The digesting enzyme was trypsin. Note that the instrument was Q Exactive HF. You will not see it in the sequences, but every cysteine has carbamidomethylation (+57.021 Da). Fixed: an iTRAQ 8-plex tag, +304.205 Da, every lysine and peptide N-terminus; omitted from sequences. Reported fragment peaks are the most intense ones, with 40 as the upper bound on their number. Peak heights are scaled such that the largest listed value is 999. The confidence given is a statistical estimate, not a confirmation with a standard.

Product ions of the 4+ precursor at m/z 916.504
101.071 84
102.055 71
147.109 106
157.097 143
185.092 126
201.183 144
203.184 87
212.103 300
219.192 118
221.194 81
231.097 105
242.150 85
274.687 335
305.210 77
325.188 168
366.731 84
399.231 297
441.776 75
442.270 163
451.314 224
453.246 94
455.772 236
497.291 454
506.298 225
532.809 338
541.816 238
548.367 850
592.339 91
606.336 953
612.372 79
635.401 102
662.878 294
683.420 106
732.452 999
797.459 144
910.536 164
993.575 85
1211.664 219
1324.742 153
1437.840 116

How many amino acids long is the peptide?
Residues: 29.

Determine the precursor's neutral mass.
(m/z − 1.00728) × 4 = 3661.987 Da.

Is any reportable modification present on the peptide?
No, nothing to report.

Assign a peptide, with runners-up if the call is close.
HGLANLTAELLQQGANPNLQTEEALPSPK
Assignment confidence: confident, 99%

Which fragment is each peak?
y1 451.31, y2 548.37, y2^2+ 274.69, y3 635.40, y4 732.45, y4^2+ 366.73, b1 442.27, b3 612.37, b4 683.42, b5 797.46, b5^2+ 399.23, b6 910.54, b6^2+ 455.77, b7^2+ 506.30, b8^2+ 541.82, b9 1211.66, b9^2+ 606.34, b10 1324.74, b10^2+ 662.88, b11 1437.84, b7-H2O 993.58, b7-H2O^2+ 497.29, b8-H2O^2+ 532.81, internal-PS-CO 157.10, internal-PS 185.09, internal-NP 212.10, internal-TE 231.10, internal-LQ 242.15, internal-PNL 325.19, internal-PNLQ 453.25, imm. Q 101.07, imm. E 102.06, tag ion 305.21

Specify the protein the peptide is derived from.
Ankyrin repeat and FYVE domain containing 1 (A0A8C2RJD8), residues 543 to 571 (other genes whose proteins hold it: 2).

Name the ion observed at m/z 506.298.
m/z 506.298 is due to b7^2+, that is, the first 7 residues (HGLANLT), charge 2+.

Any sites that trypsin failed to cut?
None present.

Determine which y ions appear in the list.
y1, y2, y3 and y4.